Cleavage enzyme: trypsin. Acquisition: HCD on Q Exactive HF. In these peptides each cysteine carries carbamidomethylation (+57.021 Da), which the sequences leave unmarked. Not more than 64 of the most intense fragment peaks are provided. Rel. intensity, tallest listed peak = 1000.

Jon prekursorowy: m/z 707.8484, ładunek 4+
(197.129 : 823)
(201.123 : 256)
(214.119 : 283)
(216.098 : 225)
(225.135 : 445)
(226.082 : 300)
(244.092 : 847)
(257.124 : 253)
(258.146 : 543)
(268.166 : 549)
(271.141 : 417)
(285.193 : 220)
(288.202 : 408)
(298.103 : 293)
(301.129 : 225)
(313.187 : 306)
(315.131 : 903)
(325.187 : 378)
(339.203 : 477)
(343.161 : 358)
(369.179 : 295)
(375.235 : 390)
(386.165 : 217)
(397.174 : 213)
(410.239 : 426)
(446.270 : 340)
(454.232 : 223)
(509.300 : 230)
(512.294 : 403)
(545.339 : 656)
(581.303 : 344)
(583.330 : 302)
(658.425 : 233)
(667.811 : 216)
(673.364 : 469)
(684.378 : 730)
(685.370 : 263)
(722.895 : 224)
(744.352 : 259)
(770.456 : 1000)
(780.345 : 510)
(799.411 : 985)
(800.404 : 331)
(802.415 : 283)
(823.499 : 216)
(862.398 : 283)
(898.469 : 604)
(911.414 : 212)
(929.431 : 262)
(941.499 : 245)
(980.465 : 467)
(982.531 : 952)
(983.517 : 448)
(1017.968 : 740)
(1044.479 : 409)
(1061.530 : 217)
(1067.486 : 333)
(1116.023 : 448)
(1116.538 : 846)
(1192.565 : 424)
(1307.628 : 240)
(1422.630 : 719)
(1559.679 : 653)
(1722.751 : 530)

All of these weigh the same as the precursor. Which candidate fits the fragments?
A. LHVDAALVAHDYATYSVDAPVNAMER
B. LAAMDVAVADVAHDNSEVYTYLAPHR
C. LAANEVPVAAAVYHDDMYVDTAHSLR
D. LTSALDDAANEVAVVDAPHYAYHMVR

LAANEVPVAAAVYHDDMYVDTAHSLR, labeled C.

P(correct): 0.99
Fragment annotation: 214.119 (int AAA), 257.124 (int AAN), 268.166 (int PVA), 288.202 (y2), 313.187 (int VAAA), 315.131 (int ANE), 339.203 (int PVAA), 343.161 (int NEV), 375.235 (y3), 386.165 (int AANE), 410.239 (int PVAAA), 512.294 (y4), 581.303 (b6-NH3), 583.330 (y5), 684.378 (y6), 744.352 (y20+++), 780.345 (y13++), 799.411 (y7), 898.469 (y8), 911.414 (y15++), 1017.968 (y18++), 1061.530 (y9), 1067.486 (y19++), 1116.023 (y20++), 1192.565 (y10), 1307.628 (y11), 1422.630 (y12), 1559.679 (y13), 1722.751 (y14)